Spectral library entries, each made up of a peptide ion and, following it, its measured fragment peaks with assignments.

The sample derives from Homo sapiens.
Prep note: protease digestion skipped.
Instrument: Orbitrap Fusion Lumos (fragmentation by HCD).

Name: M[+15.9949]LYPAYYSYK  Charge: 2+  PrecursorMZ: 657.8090
120.081 5
129.102 10 y1-H2O
130.032 2
130.086 2 y1-NH3
132.065 2
136.076 20 Imm-Y
141.102 3 int PA-CO
147.113 3 y1
148.042 2
155.081 3
169.097 4 int PA
169.134 14
171.076 3
178.214 2
178.221 2
185.165 2
189.087 2
197.128 6 b2-CH4SO
201.124 2
226.155 3
229.118 2
233.132 51 a2
235.128 2
261.127 41 b2
278.997 2
287.139 4
310.176 4 y2
332.161 17 int YPA
332.197 5
342.180 3
360.192 17 b3-CH4SO
397.209 10 y3
401.182 4
406.180 4 b3-H2O
419.193 3
424.190 41 b3
426.189 2
446.217 6 y7++
467.230 6
487.255 2
490.153 2
495.225 7 int YPAY
512.430 2
560.270 11 y4
564.247 7
582.258 6 int PAYYS
589.284 4
599.840 2
625.811 3 parent-CH4SO++
699.317 7
717.324 4
723.335 10 y5
727.310 4
745.321 4 int PAYYSY
772.893 2
794.374 7 y6
855.406 3
856.421 2
873.417 5 y7-H2O
891.425 100 y7
1036.482 3 y8-H2O
1054.488 32 y8
1167.571 4 y9
1177.551 8
Confidence in the match: very high

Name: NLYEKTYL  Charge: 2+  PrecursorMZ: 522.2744
110.071 9
120.081 10
129.102 40
132.102 14 y1
136.076 25 Imm-Y
155.118 9
166.086 6
169.134 4
182.081 9
183.113 14
197.129 5
200.139 100 a2
201.124 3
215.139 14
228.134 18 b2
230.150 6 int KT
240.134 7 int EK-H2O
243.134 7
249.160 4
258.145 4 int EK
265.118 6 int TY
284.683 4
293.113 5 int YE
294.181 3
295.166 5 y2
296.197 4
359.192 4 int EKT
391.198 8 b3
391.743 5
414.746 4
421.208 11 int YEK
430.266 5
470.245 4
486.234 5
504.247 9
505.248 11
519.752 5
524.308 15 y4
584.273 5
603.816 5
617.813 5
618.315 5
635.340 6 y5-H2O
653.351 24 y5
657.322 5
667.299 7
667.851 5
682.334 5
685.320 13
722.468 4
724.390 3
731.869 6
732.370 7
749.386 5 b6
780.396 4
788.912 4
791.393 5
798.402 6 y6-H2O
803.505 3
816.415 46 y6
901.436 4
939.483 10
1030.481 5
1038.499 5
Confidence in the match: very high

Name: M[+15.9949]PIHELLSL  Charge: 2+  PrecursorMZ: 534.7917
110.071 4 Imm-H
120.058 5
120.081 11
123.117 2
129.102 4
132.102 16 y1
136.076 11
165.055 4
166.053 4
166.086 3
166.159 3
173.128 4
181.097 2 b2-CH4SO
182.081 8
183.149 3
184.170 2
199.180 3
201.123 5 y2-H2O
219.134 26 y2
226.119 3
227.103 3
239.103 2
256.093 3
269.161 2
274.103 3
292.129 2
312.644 4 b5++
334.728 3
339.203 2
355.187 7
366.761 5
369.186 7 b6++
375.766 4
386.140 2
425.727 2 b7++
437.245 3
469.773 2
478.283 16
495.238 2 b4
495.836 2
502.791 2 parent-CH4SO++
517.356 100
560.283 2 b5-CH4SO
585.375 3
606.267 2 b5-H2O
624.280 7 b5
648.336 3
661.307 3
673.367 3 b6-CH4SO
709.368 3 a6
729.458 6
737.366 20 b6
757.350 3
768.460 2
774.387 3
786.449 5 b7-CH4SO
822.454 3 a7
850.448 14 b7
850.542 6
858.503 8
868.553 23
919.472 6 b8-H2O
937.478 3 b8
955.556 3
Confidence in the match: very high

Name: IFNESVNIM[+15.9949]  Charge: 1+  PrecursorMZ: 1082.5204
120.081 37 Imm-F
129.102 33
166.053 69 y1
171.077 24
178.218 21
200.139 67
214.119 33
216.098 22
226.082 33
228.135 38
233.165 39 a2
244.093 100
261.160 41 b2
262.118 78
279.137 89 y2
282.181 41
289.122 22
298.139 16
301.151 43 int SVN
313.114 96 int NES-H2O
327.203 21 int VNI
331.125 39 int NES
374.135 21
375.203 77 b3
376.154 21
386.241 22
391.162 62 int FNE
393.180 38 y3
394.172 17
395.158 22
412.182 82
414.234 21 int SVNI
429.252 29
443.156 58
459.225 21
460.183 46
461.169 22
478.193 22 int FNES
492.248 20 y4
504.245 30 b4
514.231 18
525.267 21
528.247 16
531.255 17
543.282 20
556.242 25
559.249 49
573.268 37 b5-H2O
640.296 18
655.310 33
672.340 45 b6-H2O
701.346 22
757.276 17
758.275 19
759.366 17
769.355 19
787.367 29 b7-NH3
804.391 36 b7
841.449 18
842.455 26
843.462 46
857.349 17
896.459 23
917.478 23 b8
Confidence in the match: very high